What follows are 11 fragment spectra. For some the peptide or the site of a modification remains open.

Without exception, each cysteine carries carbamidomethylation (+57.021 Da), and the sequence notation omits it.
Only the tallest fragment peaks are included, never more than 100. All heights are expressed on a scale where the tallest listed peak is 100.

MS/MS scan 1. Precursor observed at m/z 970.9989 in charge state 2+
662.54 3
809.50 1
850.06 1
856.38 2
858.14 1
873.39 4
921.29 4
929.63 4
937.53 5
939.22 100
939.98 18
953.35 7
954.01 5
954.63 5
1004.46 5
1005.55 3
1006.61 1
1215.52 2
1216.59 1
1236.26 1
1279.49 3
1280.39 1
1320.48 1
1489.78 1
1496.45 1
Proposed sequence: FRGM(ox)ISTQPGSTPLASFK (confidence 90%)
Ion assignments: 1004.46 y10; 937.53 b8; 1279.49 b12; 1005.55 y10 isotope; 662.54 y6; 1489.78 b14; 1280.39 b12 isotope

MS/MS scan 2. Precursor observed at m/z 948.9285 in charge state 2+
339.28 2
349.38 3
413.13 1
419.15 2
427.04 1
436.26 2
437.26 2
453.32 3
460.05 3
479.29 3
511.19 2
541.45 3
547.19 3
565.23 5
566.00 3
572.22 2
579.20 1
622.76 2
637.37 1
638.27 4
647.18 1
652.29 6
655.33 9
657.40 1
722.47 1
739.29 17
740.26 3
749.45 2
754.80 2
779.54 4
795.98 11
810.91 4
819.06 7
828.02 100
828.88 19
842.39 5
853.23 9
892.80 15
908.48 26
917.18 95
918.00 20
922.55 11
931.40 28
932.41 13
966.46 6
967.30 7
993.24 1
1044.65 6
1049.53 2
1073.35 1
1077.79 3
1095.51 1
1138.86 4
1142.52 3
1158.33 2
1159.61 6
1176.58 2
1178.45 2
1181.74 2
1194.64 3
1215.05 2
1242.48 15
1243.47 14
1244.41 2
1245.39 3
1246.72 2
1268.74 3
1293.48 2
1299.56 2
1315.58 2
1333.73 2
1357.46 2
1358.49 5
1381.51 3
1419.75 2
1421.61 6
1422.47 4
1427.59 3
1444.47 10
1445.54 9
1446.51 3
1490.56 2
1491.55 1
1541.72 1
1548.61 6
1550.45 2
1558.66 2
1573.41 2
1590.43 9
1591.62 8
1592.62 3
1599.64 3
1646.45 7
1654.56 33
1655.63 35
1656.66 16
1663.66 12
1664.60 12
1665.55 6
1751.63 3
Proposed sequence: NKPLSDM(ox)ELNSSSEDSK (confidence 99%)
Ion assignments: 828.02 y15^2; 1655.63 y15 isotope; 1654.56 y15; 931.40 b8; 739.29 y7; 1242.48 y11; 1243.47 y11 isotope; 932.41 b8 isotope; 1663.66 b15; 1664.60 b15 isotope; 1444.47 y13; 853.23 y8; 1445.54 y13 isotope; 655.33 b6; 966.46 y9; 1548.61 b14; 652.29 y6; 565.23 y5; 638.27 b6-NH3; 740.26 y7 isotope; 547.19 y5-H2O; 1245.39 b11; 1427.59 y13-NH3; 453.32 b4; 1357.46 y12; 1315.58 b12-NH3; 1419.75 b13; 436.26 b4-NH3

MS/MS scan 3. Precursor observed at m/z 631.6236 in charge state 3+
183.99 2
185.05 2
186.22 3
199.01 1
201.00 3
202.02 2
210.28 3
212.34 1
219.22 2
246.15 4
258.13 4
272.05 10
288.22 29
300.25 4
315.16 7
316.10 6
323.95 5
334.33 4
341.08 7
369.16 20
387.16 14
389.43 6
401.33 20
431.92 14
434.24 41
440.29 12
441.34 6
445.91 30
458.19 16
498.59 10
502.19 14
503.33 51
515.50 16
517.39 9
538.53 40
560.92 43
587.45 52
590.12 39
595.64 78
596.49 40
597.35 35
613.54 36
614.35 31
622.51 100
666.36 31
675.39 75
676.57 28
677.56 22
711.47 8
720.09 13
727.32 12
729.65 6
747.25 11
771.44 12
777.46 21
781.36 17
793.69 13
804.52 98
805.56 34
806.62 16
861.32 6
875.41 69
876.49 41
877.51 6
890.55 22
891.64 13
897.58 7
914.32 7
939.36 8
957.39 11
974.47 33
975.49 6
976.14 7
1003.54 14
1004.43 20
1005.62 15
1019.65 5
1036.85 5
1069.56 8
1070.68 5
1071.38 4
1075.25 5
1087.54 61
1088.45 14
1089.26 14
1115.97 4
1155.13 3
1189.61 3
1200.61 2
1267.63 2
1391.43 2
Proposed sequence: (ac)-GM(ox)WASLDALWEMPAEK (confidence 45%)
Ion assignments: 595.64 y10^2 or b10^2; 445.91 b8^2 or y7^2; 288.22 y5^2; 890.55 y7 or b8; 502.19 b9^2 or y8^2; 1003.54 y8 or b9; 897.58 y15^2; 258.13 y2-H2O

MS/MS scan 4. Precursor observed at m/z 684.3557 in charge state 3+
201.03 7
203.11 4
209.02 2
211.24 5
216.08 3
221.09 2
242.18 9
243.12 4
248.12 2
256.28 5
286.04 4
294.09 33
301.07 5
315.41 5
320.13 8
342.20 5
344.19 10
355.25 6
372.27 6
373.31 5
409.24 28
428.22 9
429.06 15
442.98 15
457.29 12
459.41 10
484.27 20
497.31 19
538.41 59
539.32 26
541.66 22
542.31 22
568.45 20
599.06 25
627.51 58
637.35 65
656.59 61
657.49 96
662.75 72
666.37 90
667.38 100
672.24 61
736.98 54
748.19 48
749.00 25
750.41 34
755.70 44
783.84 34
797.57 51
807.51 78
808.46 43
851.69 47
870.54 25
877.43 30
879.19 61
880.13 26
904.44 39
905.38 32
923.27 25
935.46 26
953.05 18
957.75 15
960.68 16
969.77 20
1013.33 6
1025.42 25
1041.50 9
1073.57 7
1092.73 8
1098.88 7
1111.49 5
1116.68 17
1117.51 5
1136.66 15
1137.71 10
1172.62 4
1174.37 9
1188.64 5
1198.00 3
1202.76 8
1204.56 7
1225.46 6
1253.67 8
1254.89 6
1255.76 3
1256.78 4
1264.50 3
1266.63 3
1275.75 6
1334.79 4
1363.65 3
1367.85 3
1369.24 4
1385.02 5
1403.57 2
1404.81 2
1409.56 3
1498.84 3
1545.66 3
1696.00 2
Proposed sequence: LKLEAELGNM(ox)QGLVEDFK with an M+1 precursor (confidence 90%) / HRVLDPHTQLSTHEAPGR (confidence 5%)
Ion assignments, assuming the first: 667.38 b6-NH3; 666.37 b6-H2O; 807.51 y7; 637.35 y5; 879.19 b16^2; 538.41 y4; 627.51 y11^2; 797.57 b7; 748.19 y13^2 or b14-H2O^2; 808.46 y7 isotope; 750.41 y6; 783.84 y14^2; 294.09 y2; 409.24 y3; 539.32 y4 isotope; 935.46 y8; 599.06 y10^2; 541.66 y9^2; 484.27 b4; 428.22 b8^2; 242.18 b2; 1253.67 y11; 355.25 b3; 1696.00 y15

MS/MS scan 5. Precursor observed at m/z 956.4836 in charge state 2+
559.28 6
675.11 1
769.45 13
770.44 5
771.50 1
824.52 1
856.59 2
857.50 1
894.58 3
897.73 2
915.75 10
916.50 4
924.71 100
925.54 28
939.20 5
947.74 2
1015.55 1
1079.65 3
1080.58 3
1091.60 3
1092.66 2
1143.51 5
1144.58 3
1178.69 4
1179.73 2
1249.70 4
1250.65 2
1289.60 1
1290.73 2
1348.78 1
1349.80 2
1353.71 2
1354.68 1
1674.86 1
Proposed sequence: ISM(ox)SEVASHGKPLPSAER (confidence 90%)
Ion assignments: 769.45 y7; 559.28 y5; 770.44 y7 isotope; 1143.51 b11; 1178.69 y11; 1249.70 y12; 1091.60 y10; 1144.58 b11 isotope; 897.73 y8; 1250.65 y12 isotope; 947.74 parent-H2O^2; 1353.71 b13; 1179.73 y11 isotope; 1092.66 y10 isotope; 1015.55 b10; 1354.68 b13 isotope

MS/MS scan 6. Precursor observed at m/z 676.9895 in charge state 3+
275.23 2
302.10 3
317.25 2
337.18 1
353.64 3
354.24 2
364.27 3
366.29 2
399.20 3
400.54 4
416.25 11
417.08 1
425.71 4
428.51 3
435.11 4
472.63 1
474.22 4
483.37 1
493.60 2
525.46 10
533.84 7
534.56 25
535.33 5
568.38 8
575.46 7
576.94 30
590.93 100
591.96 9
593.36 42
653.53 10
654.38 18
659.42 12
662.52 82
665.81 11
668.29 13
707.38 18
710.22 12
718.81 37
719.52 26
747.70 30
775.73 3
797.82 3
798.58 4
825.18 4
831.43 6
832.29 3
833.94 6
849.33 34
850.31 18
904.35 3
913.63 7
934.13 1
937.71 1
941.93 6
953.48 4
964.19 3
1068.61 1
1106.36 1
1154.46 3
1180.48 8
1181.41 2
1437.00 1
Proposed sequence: DYSNPKWDETSLGFLEK (confidence 99%)
Ion assignments: 662.52 b11^2; 593.36 y5; 718.81 b12^2; 576.94 b5; 747.70 b13^2; 710.22 b12-H2O^2 or b12-NH3^2; 653.53 b11-H2O^2; 568.38 b9^2; 575.46 y5-H2O; 941.93 b16^2

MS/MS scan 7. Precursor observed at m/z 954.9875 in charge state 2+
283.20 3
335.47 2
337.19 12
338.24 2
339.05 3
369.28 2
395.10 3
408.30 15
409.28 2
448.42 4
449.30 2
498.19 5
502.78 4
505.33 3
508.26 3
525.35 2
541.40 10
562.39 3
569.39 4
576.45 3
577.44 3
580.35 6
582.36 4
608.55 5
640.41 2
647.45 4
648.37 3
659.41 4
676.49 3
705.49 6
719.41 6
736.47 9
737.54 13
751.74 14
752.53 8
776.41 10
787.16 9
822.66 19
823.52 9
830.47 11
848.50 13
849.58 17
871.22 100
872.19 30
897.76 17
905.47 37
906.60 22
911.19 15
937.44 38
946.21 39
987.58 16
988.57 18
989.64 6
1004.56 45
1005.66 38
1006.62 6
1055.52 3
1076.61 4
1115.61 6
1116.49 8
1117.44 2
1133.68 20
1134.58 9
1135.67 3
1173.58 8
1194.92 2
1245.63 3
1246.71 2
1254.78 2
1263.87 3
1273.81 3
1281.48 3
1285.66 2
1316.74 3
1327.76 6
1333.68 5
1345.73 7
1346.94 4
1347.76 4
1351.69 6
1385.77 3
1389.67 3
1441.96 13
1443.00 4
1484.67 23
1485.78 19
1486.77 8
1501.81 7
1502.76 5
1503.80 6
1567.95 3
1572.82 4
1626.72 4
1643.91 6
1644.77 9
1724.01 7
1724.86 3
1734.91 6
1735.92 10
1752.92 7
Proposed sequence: APPAAPAAEEPGNPGGPPRR (confidence 99%)
Ion assignments: 871.22 y18^2; 1004.56 y10; 946.21 parent-H2O^2; 905.47 b10; 1484.67 y15-NH3; 906.60 b10 isotope; 1133.68 y11; 822.66 y17^2; 1485.78 y15-NH3 isotope; 987.58 y10-NH3; 408.30 b5; 751.74 y15^2; 337.19 b4; 776.41 b9; 736.47 y7; 1134.58 y11 isotope; 787.16 y16^2; 1116.49 y11-NH3; 1173.58 b13; 1501.81 y15; 719.41 y7-NH3; 1734.91 b19; 1643.91 y17; 1327.76 b15; 1115.61 y11-H2O; 1333.68 y13; 1502.76 y15 isotope; 1572.82 y16; 582.36 y5; 502.78 y10^2; 647.45 b8; 505.33 b6; 1316.74 y13-NH3; 576.45 b7; 1245.63 y12-NH3; 508.26 y4-NH3; 409.28 b5 isotope; 1246.71 y12-NH3 isotope; 1117.44 y11-NH3 isotope; 525.35 y4

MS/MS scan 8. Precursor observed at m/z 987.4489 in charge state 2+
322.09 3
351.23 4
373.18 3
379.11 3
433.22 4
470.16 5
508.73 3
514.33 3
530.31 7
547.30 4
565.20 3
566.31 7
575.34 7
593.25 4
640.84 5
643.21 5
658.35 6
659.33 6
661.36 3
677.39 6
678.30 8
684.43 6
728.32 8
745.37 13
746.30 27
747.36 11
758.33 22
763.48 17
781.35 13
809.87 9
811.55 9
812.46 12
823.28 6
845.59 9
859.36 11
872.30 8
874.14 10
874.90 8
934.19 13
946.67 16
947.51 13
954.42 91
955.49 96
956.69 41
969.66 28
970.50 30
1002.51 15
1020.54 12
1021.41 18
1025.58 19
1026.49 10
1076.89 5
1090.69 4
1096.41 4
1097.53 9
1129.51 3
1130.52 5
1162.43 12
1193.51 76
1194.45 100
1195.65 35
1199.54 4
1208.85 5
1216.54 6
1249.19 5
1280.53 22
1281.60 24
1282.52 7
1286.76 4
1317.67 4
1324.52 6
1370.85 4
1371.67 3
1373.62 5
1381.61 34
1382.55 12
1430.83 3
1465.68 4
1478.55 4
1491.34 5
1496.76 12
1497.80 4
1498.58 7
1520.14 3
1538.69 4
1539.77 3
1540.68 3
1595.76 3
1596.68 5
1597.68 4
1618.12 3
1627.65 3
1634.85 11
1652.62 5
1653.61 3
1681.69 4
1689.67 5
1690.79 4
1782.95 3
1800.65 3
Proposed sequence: QSYVDTSPAAPVSYADM(ox)R (confidence 99%)
Ion assignments: 954.42 y8; 1193.51 y11; 1381.61 y13; 758.33 y6; 1280.53 y12; 1025.58 y9; 763.48 b7-H2O; 1002.51 b10-H2O; 781.35 b7; 1020.54 b10; 1496.76 y14; 1382.55 y13 isotope; 1634.85 b16-H2O; 1026.49 y9 isotope; 575.34 b5-H2O; 677.39 b6-NH3; 1216.54 b12; 640.84 y12^2; 1652.62 b16; 1096.41 y10; 1478.55 y14-H2O; 1497.80 y14 isotope; 1199.54 b12-NH3; 593.25 b5; 351.23 a3; 1595.76 y15; 379.11 b3; 1653.61 b16 isotope; 565.20 a5; 322.09 y2

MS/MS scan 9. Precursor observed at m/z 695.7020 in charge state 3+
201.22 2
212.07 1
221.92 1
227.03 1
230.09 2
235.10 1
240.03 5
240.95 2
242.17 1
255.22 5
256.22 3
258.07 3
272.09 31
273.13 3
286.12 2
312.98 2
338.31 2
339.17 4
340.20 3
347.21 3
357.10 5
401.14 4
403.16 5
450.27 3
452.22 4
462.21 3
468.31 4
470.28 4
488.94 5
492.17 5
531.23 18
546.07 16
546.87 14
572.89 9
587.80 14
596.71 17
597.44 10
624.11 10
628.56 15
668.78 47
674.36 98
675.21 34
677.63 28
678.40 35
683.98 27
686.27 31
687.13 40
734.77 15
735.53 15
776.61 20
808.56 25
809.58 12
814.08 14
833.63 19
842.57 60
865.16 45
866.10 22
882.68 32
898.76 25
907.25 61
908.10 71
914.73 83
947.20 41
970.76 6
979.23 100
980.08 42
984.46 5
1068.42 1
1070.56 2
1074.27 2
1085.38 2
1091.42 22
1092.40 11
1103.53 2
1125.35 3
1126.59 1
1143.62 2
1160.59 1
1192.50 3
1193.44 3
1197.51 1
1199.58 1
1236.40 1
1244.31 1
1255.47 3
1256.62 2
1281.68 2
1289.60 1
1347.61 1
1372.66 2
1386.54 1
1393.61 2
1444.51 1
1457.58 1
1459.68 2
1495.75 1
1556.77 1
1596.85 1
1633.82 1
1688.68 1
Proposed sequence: KEVIM(ox)GRPGTVWTNVEPR (confidence 99%)
Ion assignments: 979.23 y17^2; 674.36 b6; 914.73 y16^2; 907.25 b16^2; 865.16 y15^2; 947.20 b17-H2O^2; 675.21 b6 isotope; 272.09 y2; 686.27 b12^2; 808.56 y14^2; 734.77 y13^2; 628.56 y11^2; 597.44 y5-NH3; 984.46 b9; 255.22 y2-NH3; 240.03 b2-H2O; 357.10 b3; 470.28 b4; 452.22 b4-H2O; 339.17 b3-H2O; 401.14 y3; 1255.47 y11; 258.07 b2; 230.09 a2; 1256.62 y11 isotope

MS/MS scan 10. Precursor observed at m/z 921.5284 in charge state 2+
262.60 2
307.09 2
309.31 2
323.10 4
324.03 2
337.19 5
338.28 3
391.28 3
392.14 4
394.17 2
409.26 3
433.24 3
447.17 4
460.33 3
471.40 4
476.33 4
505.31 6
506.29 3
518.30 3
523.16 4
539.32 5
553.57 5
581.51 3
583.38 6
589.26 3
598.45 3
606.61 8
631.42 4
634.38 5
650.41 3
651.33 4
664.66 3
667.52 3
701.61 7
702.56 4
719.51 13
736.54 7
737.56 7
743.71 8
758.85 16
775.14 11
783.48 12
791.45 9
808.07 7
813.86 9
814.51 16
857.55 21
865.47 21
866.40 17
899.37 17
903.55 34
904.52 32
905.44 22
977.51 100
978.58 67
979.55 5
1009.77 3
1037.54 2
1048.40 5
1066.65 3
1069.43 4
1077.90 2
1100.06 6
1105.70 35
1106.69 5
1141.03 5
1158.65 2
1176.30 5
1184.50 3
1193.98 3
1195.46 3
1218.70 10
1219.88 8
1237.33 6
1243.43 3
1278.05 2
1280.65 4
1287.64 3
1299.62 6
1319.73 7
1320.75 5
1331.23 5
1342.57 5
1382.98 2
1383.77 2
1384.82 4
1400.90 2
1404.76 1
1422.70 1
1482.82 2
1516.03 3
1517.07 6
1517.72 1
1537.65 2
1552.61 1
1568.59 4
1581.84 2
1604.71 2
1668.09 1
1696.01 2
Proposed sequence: TPQPVTIKPPPPEVVSR (confidence 99%)
Ion assignments: 977.51 y9; 978.58 y9 isotope; 1105.70 y10; 865.47 b8; 758.85 y14^2; 719.51 b7-H2O; 783.48 y7; 1218.70 y11; 791.45 b15^2; 1219.88 y11 isotope; 1319.73 y12; 505.31 b5-H2O; 1106.69 y10 isotope; 1320.75 y12 isotope; 523.16 b5; 589.26 y5; 460.33 y4

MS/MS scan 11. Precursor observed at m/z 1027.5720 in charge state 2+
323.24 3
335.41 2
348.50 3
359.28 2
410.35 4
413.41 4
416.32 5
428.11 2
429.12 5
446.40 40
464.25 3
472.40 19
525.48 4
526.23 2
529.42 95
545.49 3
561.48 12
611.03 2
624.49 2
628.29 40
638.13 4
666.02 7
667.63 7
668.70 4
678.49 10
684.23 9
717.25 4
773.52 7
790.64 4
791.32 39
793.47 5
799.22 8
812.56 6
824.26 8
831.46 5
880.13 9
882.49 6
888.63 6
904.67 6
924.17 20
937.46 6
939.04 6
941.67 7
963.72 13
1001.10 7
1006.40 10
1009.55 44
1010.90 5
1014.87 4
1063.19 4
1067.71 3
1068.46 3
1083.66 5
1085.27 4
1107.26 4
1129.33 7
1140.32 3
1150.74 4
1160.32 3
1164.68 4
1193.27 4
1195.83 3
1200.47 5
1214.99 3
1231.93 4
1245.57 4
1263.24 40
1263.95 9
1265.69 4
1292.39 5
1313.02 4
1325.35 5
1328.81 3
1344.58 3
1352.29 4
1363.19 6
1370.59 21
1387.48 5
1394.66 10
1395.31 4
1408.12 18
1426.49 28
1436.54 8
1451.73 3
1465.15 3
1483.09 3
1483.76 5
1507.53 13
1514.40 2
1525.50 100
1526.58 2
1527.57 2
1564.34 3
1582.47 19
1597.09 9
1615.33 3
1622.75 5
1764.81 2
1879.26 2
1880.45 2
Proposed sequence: TAAITLLGVM(ox)YLYVGPSLR (confidence 99%)
Ion assignments: 1525.50 b14; 529.42 y5; 628.29 y6; 1263.24 b12; 791.32 y7; 1426.49 b13; 1370.59 y12; 472.40 y4; 1582.47 b15; 1507.53 b14-H2O; 684.23 b7; 799.22 y14^2; 1483.76 y13; 1245.57 b12-H2O; 1526.58 b14 isotope

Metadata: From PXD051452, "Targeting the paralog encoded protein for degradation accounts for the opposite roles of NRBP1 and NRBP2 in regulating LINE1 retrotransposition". The sample is from Homo sapiens. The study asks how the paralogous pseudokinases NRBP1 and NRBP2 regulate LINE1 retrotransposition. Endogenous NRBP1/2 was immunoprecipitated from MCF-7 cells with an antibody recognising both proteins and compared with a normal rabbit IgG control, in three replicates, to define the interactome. enzyme=trypsin. Low-resolution MS/MS; allow 0.5 m/z on fragment masses.